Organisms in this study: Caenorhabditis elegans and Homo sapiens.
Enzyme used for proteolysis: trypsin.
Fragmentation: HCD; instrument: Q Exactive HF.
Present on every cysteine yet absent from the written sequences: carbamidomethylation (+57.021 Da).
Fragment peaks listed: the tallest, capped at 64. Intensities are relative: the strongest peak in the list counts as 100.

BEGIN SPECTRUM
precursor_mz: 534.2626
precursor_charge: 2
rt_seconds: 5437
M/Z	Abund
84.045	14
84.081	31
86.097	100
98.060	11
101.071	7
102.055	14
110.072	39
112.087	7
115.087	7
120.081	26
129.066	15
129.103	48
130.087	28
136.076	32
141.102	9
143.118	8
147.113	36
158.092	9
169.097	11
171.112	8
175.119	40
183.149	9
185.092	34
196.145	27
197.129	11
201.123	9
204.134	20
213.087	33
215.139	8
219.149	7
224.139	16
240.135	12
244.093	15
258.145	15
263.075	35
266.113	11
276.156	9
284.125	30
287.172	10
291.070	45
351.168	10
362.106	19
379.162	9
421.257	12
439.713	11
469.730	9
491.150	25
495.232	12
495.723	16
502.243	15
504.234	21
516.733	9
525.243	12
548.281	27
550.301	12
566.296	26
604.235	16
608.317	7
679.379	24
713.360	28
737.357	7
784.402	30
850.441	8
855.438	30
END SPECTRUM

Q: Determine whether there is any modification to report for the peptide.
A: No, none to report.

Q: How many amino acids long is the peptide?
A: 9 residues long.

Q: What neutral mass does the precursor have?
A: It is 1066.511 Da, since (m/z − 1.00728) × 2 gives that value.

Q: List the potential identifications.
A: DPAAYEVFR [99%]

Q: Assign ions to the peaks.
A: y1 (175.12), y3 (421.26), y4 (550.30), y5 (713.36), y6 (784.40), y7 (855.44), b2 (213.09), b3 (284.13), y1-NH3 (158.09), b3-H2O (266.11), a2 (185.09), int PAA (240.14), imm. E-H2O (84.05), imm. E (102.06), imm. R-NH3 (112.09), imm. F (120.08), imm. Y (136.08)

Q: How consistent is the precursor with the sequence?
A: m/z (calc) = 534.2615; error = +2.1 ppm.